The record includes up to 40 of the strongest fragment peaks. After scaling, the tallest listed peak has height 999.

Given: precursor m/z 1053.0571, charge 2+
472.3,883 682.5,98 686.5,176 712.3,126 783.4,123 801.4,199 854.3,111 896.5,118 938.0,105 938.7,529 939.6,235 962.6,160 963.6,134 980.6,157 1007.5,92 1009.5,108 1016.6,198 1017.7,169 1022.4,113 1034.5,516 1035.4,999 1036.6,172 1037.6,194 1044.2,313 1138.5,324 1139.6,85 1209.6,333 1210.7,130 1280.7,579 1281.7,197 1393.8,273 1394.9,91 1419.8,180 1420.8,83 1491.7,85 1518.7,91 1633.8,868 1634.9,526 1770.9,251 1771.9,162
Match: IDEVAALIAATVHDVDHPGR[Label:13C(6)]
Reliability: tentative
Alternative assignments: LDEVAALIAATVHDVDHPGR[Label:13C(6)] (tentative)
I/L variants: identical fragment masses.
Observed mass: 2104.100 Da
Ion assignments (best match): 472.3 = y4; 1633.8 = b16; 1280.7 = y12; 938.7 = y8; 1634.9 = b16 isotope; 1209.6 = y11; 1138.5 = y10; 1044.2 = p-H2O 2+; 1393.8 = y13; 1770.9 = b17; 939.6 = y8 isotope; 801.4 = y7; 1281.7 = y12 isotope; 1037.6 = y9; 1419.8 = b14; 686.5 = y6; 1771.9 = b17 isotope; 1210.7 = y11 isotope; 712.3 = b7; 783.4 = y7-H2O; 896.5 = b9; 1394.9 = y13 isotope; 1518.7 = b15; 1139.6 = y10 isotope; 1420.8 = b14 isotope

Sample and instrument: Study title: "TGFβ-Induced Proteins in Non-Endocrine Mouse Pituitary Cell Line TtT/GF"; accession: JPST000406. Sample source (organism): Mus musculus. The sample: strain: TtT/GF; material: cultured cells; silac mix: vehicle (light) and SB431542 TGFβ receptor I inhibitor (heavy); fraction: fraction 4. The peptides result from digestion with trypsin. Measured on LTQ Orbitrap. Fragment tolerance: 0.5 m/z.